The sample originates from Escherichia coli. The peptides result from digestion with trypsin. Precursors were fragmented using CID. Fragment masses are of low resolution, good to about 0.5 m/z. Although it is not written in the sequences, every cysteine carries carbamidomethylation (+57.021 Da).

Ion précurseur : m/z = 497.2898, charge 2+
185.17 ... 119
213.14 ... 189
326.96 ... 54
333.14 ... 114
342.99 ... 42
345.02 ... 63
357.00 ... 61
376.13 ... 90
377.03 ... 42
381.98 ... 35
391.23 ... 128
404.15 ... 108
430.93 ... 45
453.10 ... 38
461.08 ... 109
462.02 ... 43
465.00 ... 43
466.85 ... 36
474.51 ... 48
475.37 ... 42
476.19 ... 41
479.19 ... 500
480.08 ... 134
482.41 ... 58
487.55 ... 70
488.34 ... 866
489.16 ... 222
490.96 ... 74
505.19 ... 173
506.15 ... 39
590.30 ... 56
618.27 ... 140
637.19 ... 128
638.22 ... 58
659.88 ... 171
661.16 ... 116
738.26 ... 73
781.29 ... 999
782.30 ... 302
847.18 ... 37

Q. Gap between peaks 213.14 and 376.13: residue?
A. Here the gap is 162.99, a match for tyrosine (Y) with its residue mass of 163.06.

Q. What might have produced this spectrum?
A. {"IVYITAGTR": "99%"}

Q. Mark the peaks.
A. a2 = 185.17 | b2 = 213.14 | y3 = 333.14 | b3 = 376.13 | y7²⁺ = 391.23 | y4 = 404.15 | parent-H2O²⁺ = 488.34 | y5 = 505.19 | y5 13C = 506.15 | b5 = 590.30 | y6 = 618.27 | y7 = 781.29 | y7 13C = 782.30

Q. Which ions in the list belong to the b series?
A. b2, b3 and b5.